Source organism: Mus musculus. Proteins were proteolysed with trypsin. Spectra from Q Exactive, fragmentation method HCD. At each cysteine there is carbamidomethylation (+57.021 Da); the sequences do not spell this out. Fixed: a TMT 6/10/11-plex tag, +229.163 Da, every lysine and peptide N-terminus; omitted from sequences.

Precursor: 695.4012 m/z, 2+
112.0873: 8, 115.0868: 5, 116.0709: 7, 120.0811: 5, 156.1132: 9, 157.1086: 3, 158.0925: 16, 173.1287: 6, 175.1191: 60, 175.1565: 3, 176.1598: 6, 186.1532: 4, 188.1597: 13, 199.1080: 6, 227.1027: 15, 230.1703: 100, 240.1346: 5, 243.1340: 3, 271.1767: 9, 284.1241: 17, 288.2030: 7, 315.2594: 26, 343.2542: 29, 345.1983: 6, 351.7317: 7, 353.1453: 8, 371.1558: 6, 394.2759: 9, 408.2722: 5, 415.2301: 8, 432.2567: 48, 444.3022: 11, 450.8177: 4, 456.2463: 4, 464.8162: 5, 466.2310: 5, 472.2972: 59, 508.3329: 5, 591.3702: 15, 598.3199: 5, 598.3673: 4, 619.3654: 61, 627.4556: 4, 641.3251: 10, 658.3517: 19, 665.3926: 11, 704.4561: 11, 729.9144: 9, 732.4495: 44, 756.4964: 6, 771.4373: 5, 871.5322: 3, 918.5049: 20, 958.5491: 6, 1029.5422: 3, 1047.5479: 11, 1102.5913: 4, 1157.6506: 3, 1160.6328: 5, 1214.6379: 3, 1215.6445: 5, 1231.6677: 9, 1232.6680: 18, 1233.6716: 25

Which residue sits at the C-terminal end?
Arginine, R.

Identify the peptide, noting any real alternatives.
LEFLPEGSLR
Match probability: 99%

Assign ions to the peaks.
R-NH3 immonium 112.0873
F immonium 120.0811
y1-H2O 157.1086
y1-NH3 158.0925
y1 175.1191
internal-PE-CO 199.1080
internal-PE 227.1027
intact tag 230.1703
y2-NH3 271.1767
internal-PEG 284.1241
y2 288.2030
a1 315.2594
b1 343.2542
internal-PEGS 371.1558
y4-NH3 415.2301
y4 432.2567
a2 444.3022
b2 472.2972
a3 591.3702
b3 619.3654
y6-NH3 641.3251
y6 658.3517
a4 704.4561
b4 732.4495
y7 771.4373
y8 918.5049
b6 958.5491
y9-H2O 1029.5422
y9 1047.5479
b8 1102.5913

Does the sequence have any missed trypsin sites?
None present.

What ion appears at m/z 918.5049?
The signal at m/z 918.5049 is annotated y8: the last 8 residues (FLPEGSLR), charge 1+.

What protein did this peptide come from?
Hemicentin-2 (Hmcn2, A2AJ76), residues 3754 to 3763.